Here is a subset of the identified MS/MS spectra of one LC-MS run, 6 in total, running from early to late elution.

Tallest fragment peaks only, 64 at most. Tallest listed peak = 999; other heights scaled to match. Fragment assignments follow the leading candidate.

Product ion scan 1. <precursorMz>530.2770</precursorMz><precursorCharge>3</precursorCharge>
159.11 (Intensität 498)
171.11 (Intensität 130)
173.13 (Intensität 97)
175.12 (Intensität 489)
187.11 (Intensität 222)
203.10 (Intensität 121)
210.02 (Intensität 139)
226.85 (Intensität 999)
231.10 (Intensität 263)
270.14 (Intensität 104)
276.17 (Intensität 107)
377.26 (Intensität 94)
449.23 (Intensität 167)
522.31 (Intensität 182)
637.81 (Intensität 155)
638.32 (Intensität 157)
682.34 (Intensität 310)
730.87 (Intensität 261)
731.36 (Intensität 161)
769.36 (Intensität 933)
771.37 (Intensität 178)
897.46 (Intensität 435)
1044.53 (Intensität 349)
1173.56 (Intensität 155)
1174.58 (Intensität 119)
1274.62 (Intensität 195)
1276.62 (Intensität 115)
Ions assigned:
| m/z | ion |
|---|---|
| 769.36 | y6 |
| 159.11 | int(SV-CO) |
| 175.12 | y1 |
| 897.46 | y7 |
| 1044.53 | y8 |
| 682.34 | y5 |
| 231.10 | int(TE) |
| 730.87 | y12^2 |
| 187.11 | int(SV) |
| 1274.62 | y10 |
| 522.31 | y4 |
| 449.23 | y7^2 |
| 638.32 | y10^2 13C |
| 1173.56 | y9 |
| 637.81 | y10^2 |
| 203.10 | int(TE-CO) |
| 276.17 | int(FK) |
Best candidate: KSVTEFKSC(cam)YLAR [confident]
Order not shown by the fragments: S2-V3, Y10-A12

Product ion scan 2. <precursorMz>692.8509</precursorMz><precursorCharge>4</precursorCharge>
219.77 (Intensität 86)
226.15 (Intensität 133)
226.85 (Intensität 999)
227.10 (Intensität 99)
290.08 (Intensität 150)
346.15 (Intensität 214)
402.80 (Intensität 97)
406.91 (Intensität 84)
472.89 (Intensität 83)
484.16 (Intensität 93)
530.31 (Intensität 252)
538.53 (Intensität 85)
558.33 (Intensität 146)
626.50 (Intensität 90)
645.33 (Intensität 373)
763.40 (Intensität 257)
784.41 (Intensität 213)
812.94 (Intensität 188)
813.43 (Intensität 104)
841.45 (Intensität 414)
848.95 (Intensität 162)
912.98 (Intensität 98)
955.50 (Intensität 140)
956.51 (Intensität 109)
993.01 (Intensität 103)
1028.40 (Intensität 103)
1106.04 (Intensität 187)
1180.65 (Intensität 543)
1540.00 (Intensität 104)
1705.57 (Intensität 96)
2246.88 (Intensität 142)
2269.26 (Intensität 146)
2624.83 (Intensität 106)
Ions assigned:
| m/z | ion |
|---|---|
| 1180.65 | y10 |
| 841.45 | y7 |
| 645.33 | y5 |
| 763.40 | y13^2 |
| 530.31 | y4 |
| 346.15 | int(C(cam)GK) |
| 784.41 | b8 |
| 812.94 | y14^2 |
| 1106.04 | y19^2 |
| 290.08 | int(EC(cam)) |
| 558.33 | b6 |
| 955.50 | y8 |
| 226.15 | int(KP) |
| 227.10 | int(PE) |
| 912.98 | y16^2 |
Best candidate: ASGTKLPEC(cam)EAVC(cam)GKPKNPVDQVQR [fairly confident]
Protein: Haptoglobin (LOC100067869, F6XWM5) | Taxon: Equus caballus | Order not shown by the fragments: A1-L6, P7-E8, E10-A11, C13-K15, P16-K17, P19-V20, Q22-R25

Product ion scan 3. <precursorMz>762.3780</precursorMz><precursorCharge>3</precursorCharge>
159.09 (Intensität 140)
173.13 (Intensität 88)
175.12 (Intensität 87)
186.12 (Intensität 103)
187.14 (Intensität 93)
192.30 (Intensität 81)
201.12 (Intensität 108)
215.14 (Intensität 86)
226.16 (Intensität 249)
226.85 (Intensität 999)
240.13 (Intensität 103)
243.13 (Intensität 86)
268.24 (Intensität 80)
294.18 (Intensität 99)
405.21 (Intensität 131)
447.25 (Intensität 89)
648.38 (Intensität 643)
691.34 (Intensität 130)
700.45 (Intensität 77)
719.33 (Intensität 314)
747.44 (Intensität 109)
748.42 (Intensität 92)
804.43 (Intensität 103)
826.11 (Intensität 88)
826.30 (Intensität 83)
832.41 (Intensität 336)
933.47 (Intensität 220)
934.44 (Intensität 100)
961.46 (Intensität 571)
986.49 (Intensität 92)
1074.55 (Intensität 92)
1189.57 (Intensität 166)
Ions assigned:
| m/z | ion |
|---|---|
| 648.38 | y5 |
| 961.46 | b8 |
| 832.41 | b7 |
| 719.33 | b6 |
| 226.16 | int(PK) |
| 933.47 | a8 |
| 1189.57 | b10 |
| 405.21 | y3-H2O |
| 747.44 | y6 |
| 294.18 | y2 |
| 1074.55 | b9 |
| 447.25 | y7-NH3^2 |
| 215.14 | int(LE-CO) |
| 243.13 | int(LE) |
Best candidate: RPC(cam)FSALELDEGYVPKEFK [fairly confident]
Protein: Albumin (ALB, P35747) | Taxon: Equus caballus | Order not shown by the fragments: R1-A6, E11-Y13, P15-E17, F18-K19

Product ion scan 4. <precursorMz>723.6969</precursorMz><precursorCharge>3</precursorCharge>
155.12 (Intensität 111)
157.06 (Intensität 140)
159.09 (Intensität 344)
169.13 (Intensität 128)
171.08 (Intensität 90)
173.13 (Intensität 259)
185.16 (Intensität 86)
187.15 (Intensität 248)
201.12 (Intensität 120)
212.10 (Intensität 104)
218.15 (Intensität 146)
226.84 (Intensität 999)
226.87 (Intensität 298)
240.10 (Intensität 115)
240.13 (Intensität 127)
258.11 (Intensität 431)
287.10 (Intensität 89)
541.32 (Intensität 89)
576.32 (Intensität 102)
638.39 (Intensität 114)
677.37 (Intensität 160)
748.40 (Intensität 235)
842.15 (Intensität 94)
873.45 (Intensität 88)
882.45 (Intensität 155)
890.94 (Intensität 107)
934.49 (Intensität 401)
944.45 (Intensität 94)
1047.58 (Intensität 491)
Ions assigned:
| m/z | ion |
|---|---|
| 1047.58 | y8 |
| 258.11 | b3-H2O |
| 934.49 | y7 |
| 159.09 | imm. W |
| 748.40 | y6 |
| 677.37 | y5 |
| 157.06 | b2-H2O |
| 890.94 | y15^2 |
| 576.32 | y4 |
| 287.10 | int(DNG) |
Best candidate: SSTLNGYDNGIIWATWKSR [fairly confident]
Protein: Fibrinogen gamma chain (FGG, F6W2Y1) | Taxon: Equus caballus | Order not shown by the fragments: S1-L4, N5-I11, W16-R19

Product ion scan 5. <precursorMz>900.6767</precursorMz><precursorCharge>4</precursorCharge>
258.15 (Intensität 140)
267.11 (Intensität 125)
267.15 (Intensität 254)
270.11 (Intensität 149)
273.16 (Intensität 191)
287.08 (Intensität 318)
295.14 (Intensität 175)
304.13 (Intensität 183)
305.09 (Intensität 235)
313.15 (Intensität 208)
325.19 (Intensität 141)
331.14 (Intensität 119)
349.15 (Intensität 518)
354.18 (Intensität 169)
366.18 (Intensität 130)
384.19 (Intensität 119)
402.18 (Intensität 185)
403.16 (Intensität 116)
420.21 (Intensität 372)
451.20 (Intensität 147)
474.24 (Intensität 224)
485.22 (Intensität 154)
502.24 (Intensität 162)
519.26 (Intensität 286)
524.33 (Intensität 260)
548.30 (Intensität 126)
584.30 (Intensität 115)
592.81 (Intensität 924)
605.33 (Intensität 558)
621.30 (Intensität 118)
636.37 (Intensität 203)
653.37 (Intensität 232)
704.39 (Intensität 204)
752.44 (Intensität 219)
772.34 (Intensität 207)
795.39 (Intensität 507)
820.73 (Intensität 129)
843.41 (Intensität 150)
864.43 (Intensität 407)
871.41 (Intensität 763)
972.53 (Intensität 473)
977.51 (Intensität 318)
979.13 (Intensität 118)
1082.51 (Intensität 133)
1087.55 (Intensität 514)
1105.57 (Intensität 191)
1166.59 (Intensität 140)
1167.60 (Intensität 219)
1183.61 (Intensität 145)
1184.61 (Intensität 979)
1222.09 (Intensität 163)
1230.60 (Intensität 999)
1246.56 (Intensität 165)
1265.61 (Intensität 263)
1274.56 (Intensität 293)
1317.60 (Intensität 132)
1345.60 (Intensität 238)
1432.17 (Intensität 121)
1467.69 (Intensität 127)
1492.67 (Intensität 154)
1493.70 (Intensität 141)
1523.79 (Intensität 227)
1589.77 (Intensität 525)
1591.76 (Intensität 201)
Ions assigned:
| m/z | ion |
|---|---|
| 1230.60 | y22^2 |
| 605.33 | y6 |
| 1589.77 | y14 |
| 349.15 | int(SNF) |
| 1087.55 | y10-H2O |
| 795.39 | y14^2 |
| 864.43 | y8 |
| 420.21 | y4 |
| 287.08 | int(GSC(cam)-H2O) |
| 977.51 | y9 |
| 519.26 | b5 |
| 1265.61 | y11 |
| 305.09 | int(GSC(cam)) |
| 704.39 | y7 |
| 1105.57 | y10 |
| 402.18 | int(LC(cam)Q) |
| 354.18 | b4-H2O |
| 485.22 | int(PNLC(cam)) |
| 325.19 | int(PNL) |
| 258.15 | b3 |
| 366.18 | int(FFA) |
| 820.73 | y22^3 |
| 1467.69 | y27^2 |
| 548.30 | y5 |
| 1432.17 | y26^2 |
| 331.14 | int(SNF-H2O) |
Best candidate: AVSNFFAGSC(cam)VPC(cam)ADRTAVPNLC(cam)QLC(cam)VGKGTDK [fairly confident]
Protein: Serotransferrin (TF, P27425) | Taxon: Equus caballus | Order not shown by the fragments: A1-S3, N4-F5, G8-V11, P12-V19, P20-L22, G30-K33

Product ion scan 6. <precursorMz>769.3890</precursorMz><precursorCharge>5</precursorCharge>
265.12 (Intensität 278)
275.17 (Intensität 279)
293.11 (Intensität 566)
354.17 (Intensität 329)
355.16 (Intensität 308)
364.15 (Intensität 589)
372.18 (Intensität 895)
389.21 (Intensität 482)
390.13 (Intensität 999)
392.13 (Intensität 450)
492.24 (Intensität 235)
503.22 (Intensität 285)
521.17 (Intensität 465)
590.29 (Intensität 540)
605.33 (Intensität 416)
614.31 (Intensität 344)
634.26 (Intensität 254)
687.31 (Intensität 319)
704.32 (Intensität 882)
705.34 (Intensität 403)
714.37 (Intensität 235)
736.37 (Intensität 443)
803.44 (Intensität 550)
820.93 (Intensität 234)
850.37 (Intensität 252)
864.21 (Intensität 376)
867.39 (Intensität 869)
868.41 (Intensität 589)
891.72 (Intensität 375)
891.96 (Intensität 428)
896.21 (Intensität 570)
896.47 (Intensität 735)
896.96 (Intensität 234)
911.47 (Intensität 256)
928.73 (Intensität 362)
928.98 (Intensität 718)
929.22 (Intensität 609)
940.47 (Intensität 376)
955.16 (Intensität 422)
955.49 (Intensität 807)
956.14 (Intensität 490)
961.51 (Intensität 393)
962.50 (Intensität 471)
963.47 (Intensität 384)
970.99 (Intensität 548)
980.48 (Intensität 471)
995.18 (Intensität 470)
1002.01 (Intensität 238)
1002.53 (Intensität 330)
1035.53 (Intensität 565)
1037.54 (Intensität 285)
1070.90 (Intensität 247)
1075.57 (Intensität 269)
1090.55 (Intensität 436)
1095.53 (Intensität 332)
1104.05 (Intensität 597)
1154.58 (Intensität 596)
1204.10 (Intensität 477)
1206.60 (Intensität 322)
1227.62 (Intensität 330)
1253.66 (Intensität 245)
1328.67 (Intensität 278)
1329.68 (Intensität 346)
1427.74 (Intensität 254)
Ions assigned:
| m/z | ion |
|---|---|
| 390.13 | int(MEE) |
| 372.18 | int(EEI) |
| 704.32 | y6 |
| 867.39 | y7 |
| 1104.05 | y18^2 |
| 1154.58 | y19^2 |
| 364.15 | int(YEA) |
| 1035.53 | y17^2 |
| 970.99 | y16^2 |
| 590.29 | y5 |
| 389.21 | y3 |
| 1204.10 | y20^2 |
| 980.48 | y8 |
| 521.17 | b4 |
| 392.13 | b3 |
| 736.37 | y18^3 |
| 955.16 | b24^3 |
| 963.47 | y8-NH3 |
| 940.47 | y24^3 |
| 1095.53 | y18-NH3^2 |
| 687.31 | y6-NH3 |
| 1037.54 | y26^3 |
| 275.17 | y2 |
| 634.26 | b5 |
| 850.37 | y7-NH3 |
| 1253.66 | y21^2 |
| 492.24 | int(KYEA) |
Best candidate: MMEEIVKYEALVVTHESTIRFLQDIYNSNNQK [confident]
Protein: Fibrinogen gamma chain (FGG, F6W2Y1) | Taxon: Equus caballus | Order not shown by the fragments: M1-E3, K7-Y8, E9-L11, S17-D24, S28-N29, Q31-K32

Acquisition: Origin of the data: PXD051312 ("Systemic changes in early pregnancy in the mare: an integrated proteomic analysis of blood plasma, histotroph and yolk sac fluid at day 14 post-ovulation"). Organism of origin: Equus caballus. The study examines systemic proteome changes in early equine pregnancy by comparing blood plasma from pregnant and non-pregnant Thoroughbred mares at day 14 after ovulation. Plasma results were aligned with proteomes of uterine fluid (histotroph) and conceptus yolk sac fluid from 14-day pregnant mares. Recorded for this sample: health: non-pregnant; time: day 14 post-ovulation. The peptides come from proteins digested with trypsin. The spectra were recorded with HCD fragmentation.